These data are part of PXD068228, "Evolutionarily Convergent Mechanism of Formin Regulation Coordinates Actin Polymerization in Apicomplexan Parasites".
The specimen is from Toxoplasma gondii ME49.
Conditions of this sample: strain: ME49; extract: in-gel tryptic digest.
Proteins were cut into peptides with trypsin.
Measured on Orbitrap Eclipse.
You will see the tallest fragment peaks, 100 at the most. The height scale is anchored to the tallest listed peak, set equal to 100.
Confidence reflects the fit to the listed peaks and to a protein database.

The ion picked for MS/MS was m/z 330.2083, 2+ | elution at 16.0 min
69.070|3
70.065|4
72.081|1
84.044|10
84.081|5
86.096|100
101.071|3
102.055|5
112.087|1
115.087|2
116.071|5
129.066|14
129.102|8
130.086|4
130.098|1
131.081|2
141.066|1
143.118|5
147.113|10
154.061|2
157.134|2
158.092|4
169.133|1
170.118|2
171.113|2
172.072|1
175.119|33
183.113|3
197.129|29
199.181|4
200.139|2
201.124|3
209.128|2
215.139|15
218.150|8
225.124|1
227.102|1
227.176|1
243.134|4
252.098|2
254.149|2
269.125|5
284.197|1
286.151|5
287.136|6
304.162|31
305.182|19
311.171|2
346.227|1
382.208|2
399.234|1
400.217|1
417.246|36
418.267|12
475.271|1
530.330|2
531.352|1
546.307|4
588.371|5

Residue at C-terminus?
That is lysine (K).

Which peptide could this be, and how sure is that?
AGIISAK, firm

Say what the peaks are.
[(84.081, "immonium K-NH3"), (86.096, "immonium L/I"), (101.071, "a2"), (129.066, "b2"), (129.102, "y1-H2O"), (130.086, "y1-NH3"), (143.118, "internal-GI-CO"), (147.113, "y1"), (171.113, "internal-GI"), (199.181, "internal-II-CO"), (200.139, "y2-H2O"), (201.124, "y2-NH3"), (218.150, "y2"), (227.176, "internal-II"), (284.197, "internal-GII"), (305.182, "y3"), (418.267, "y4"), (531.352, "y5"), (588.371, "y6")]

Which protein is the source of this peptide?
Translation elongation factor 2 family protein, putative (TGME49_205470, S8F5K7), residues 163 to 169.

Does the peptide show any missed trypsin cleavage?
Zero missed sites.

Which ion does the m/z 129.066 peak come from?
You are looking at b2 at m/z 129.066, which corresponds to the first 2 residues (AG), charge 1+.